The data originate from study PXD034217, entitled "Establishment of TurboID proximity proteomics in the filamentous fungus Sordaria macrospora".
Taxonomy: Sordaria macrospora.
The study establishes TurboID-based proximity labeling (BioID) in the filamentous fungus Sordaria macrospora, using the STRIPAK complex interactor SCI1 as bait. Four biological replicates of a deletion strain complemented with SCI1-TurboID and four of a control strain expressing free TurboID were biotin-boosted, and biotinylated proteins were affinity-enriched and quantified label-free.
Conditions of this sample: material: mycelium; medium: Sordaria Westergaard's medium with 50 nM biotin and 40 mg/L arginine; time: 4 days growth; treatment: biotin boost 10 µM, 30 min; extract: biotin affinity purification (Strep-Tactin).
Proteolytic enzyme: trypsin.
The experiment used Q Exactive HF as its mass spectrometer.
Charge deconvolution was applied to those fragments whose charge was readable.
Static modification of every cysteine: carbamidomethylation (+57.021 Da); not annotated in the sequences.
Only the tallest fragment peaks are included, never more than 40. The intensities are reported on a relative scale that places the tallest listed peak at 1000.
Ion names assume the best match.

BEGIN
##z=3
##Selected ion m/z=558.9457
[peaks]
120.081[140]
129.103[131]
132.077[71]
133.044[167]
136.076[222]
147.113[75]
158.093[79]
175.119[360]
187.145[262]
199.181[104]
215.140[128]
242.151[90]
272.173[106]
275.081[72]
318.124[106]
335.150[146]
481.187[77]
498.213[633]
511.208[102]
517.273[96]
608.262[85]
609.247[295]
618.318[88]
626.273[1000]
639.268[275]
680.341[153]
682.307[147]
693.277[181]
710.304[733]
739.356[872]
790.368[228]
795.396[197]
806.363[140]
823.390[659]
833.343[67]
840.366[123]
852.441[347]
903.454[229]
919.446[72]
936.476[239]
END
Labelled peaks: 175.119 y1 | 335.150 y2 | 498.213 y3 | 626.273 y4 | 739.356 y5 | 852.441 y6 | 275.081 b2 | 511.208 b4 | 639.268 b5 | 710.304 b6 | 823.390 b7 | 936.476 b8 | 158.093 y1-NH3 | 318.124 y2-NH3 | 481.187 y3-NH3 | 608.262 y4-H2O | 609.247 y4-NH3 | 693.277 b6-NH3 | 806.363 b7-NH3 | 919.446 b8-NH3 | 682.307 a6 | 795.396 a7 | 242.151 LQ internal | 133.044 imm(C(cam)) | 136.076 imm(Y)
Peptide matches: {"NCVHQALLLQYCR": "very strong, 99%"}
Modifications: only the fixed ones | Chemical formula: C71H115N23O20S2 | Error: +1.3 ppm | Share of listed intensity explained: 78% | Bonds covered: 10 of 12 | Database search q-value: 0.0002 | Organism: Sordaria macrospora | Measured neutral mass: 1673.815 Da | Order not shown by the fragments: N1-C2, V3-H4